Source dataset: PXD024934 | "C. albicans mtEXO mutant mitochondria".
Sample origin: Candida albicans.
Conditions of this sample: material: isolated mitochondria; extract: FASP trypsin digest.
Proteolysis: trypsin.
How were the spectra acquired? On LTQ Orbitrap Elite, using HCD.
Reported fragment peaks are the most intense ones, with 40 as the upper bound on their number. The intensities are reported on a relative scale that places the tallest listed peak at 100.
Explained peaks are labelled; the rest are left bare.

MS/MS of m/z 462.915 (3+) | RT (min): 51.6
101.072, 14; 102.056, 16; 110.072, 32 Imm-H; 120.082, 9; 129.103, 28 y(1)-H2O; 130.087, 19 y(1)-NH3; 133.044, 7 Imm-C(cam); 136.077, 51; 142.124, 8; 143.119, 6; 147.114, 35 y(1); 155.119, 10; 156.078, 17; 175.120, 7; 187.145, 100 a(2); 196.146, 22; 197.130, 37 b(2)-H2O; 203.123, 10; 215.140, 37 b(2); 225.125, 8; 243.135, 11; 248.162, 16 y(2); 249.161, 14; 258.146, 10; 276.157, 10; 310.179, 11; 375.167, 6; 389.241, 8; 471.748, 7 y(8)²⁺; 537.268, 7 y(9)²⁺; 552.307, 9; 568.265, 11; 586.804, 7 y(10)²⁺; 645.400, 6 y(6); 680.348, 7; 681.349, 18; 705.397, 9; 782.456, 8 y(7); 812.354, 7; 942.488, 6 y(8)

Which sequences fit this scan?
TIVMC[Carbamidomethyl]HGNIITK
Probability correct: 0.99

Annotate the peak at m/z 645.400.
The ion y(6) accounts for m/z 645.400: the last 6 residues (GNIITK), charge 1+.

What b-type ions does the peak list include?
b2.

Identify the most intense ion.
That peak, m/z 187.145, is a(2): the first 2 residues (TI), charge 1+, minus CO.

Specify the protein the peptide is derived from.
Uncharacterized protein (CAALFM_C208200WA, A0A1D8PI34), residues 256 to 267.